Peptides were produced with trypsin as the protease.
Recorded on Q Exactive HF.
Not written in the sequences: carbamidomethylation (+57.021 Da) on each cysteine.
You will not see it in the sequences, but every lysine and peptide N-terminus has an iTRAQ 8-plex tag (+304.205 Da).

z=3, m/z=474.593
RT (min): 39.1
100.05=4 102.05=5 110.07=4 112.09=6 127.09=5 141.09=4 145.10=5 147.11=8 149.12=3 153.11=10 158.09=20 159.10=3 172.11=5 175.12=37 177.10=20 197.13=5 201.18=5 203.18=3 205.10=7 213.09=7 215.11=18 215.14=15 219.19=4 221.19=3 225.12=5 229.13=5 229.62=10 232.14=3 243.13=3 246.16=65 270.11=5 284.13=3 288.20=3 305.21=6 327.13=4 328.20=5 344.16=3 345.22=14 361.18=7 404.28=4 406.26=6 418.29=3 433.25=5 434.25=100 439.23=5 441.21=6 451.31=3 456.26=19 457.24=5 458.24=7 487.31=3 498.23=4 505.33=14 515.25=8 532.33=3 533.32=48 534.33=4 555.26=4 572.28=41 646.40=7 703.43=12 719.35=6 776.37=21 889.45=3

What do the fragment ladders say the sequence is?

Neutral mass 1420.757 Da (precursor m/z 474.593, 3+).

Beginning at water plus a proton (19.018), read the y ions from the C-terminus:
y1 175.12: +156.10 = R
y2 246.16: +71.04 = A
y3 361.18: +115.02 = D
y4 458.24: +97.06 = P
y(n) 572.28: +114.04 = perhaps N, or G + G
y(n) 719.35: +147.07 = F
y(n) 776.37: +57.02 = G
y(n) 889.45: +113.08 = L/I
What is left from the last y ion to MH+: 532.31 = a gap (could be D + L/I, or E + V, or M + P, after taking off the terminal +304.21, in either order)

The b series is read from the N-terminus and starts from a proton (1.007):
b1 434.25: +433.24 = E with the terminal +304.21
b2 533.32: +99.07 = V
b3 646.40: +113.08 = L/I
b4 703.43: +57.03 = G

What the steps support is EVLGF[gap 114.04]PDAR; they leave the rest open. Any L could be I.

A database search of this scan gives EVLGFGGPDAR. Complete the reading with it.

114.04 = GG (calculated 114.043)
Its calculated mass is 1420.762 Da, and the precursor gives 1420.757.

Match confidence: near certain
Marked peaks: y1 175.12 | y2 246.16 | y3 361.18 | y4 458.24 | y4 2+ 229.62 | y6 572.28 | y7 719.35 | y8 776.37 | y9 889.45 | b1 434.25 | b2 533.32 | b3 646.40 | b4 703.43 | y1-NH3 158.09 | y2-NH3 229.13 | y3-NH3 344.16 | y4-NH3 441.21 | y5-NH3 498.23 | y6-NH3 555.26 | a1 406.26 | a2 505.33 | GF-CO internal 177.10 | GF internal 205.10 | PD internal 213.09 | GPD internal 270.11 | PDA internal 284.13 | GGPD internal 327.13 | immonium E 102.05 | immonium R-NH3 112.09